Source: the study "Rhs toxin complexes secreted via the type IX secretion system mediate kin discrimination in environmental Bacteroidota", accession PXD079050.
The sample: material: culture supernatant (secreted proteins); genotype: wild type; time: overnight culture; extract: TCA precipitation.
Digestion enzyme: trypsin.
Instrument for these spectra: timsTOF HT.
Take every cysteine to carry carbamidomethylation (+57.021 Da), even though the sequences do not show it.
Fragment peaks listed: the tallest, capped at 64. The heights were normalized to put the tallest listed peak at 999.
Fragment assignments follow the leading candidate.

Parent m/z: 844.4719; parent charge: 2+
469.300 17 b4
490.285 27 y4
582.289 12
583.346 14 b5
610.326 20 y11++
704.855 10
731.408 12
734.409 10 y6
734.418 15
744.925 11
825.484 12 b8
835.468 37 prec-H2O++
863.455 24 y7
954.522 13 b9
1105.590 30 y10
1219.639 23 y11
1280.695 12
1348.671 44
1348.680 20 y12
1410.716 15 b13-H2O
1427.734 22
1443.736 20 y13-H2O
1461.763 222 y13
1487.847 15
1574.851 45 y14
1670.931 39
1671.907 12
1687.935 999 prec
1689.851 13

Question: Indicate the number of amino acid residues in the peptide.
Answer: 15 residues long.

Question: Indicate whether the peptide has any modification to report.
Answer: Modifications to report: none.

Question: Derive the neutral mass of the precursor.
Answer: Computed: 1686.929 Da. Method: (m/z − 1.00728) × 2.

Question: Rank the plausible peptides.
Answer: IILENGGKELMTEIK
P(correct): 99%

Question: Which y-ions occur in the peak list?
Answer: y4, y6, y7, y10, y11, y12, y13 and y14.

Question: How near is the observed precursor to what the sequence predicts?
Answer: Calculated m/z: 844.4686; error: +3.9 ppm.

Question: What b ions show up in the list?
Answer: b4, b5, b8 and b9.